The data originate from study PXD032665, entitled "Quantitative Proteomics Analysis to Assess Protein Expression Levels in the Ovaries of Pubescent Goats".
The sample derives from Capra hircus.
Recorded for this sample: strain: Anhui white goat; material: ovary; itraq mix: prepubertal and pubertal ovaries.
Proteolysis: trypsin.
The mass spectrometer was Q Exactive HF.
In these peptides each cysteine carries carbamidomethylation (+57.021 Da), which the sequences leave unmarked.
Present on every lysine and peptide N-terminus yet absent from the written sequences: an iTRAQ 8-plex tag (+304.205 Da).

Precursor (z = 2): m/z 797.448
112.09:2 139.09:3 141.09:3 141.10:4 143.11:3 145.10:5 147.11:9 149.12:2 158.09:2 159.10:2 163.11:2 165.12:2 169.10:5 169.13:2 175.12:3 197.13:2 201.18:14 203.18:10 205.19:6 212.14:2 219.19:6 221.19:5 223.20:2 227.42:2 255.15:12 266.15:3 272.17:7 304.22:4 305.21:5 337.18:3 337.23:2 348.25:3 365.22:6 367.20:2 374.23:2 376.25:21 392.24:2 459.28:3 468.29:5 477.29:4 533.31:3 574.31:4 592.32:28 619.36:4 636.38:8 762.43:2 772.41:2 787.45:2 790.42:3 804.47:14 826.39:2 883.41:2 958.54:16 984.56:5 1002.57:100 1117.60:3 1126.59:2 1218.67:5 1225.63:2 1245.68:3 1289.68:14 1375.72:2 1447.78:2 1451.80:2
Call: ATDPTPAPAPVPR (confidence 99%)
Modifications: only the fixed ones
Calculated monoisotopic mass: 1592.8829 Da
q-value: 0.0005
Protein: Voltage-gated hydrogen channel 1 (HVCN1, A0A452DRI0)
Organism: Capra hircus
Neutral mass: 1592.881 Da
Order taken from the database: P4-T5, P6-A7, P8-A9, P10-V11
Fragment annotation:
112.09 imm. R-NH3
141.10 int. PA-CO
158.09 y1-NH3
169.10 int. PA
169.13 int. PV-CO
175.12 y1
197.13 int. PV
255.15 y2-NH3
266.15 int. PAP
272.17 y2
348.25 a1
365.22 int. PAPV
367.20 int. PTPA
376.25 b1
459.28 b2-H2O
468.29 y4
477.29 b2
533.31 int. PAPAPV
574.31 b3-H2O
592.32 b3
619.36 y6-NH3
636.38 y6
762.43 a5
772.41 b5-H2O
787.45 y8-NH3
790.42 b5
804.47 y8
984.56 y10-H2O
1002.57 y10
1117.60 y11
1126.59 b9
1218.67 y12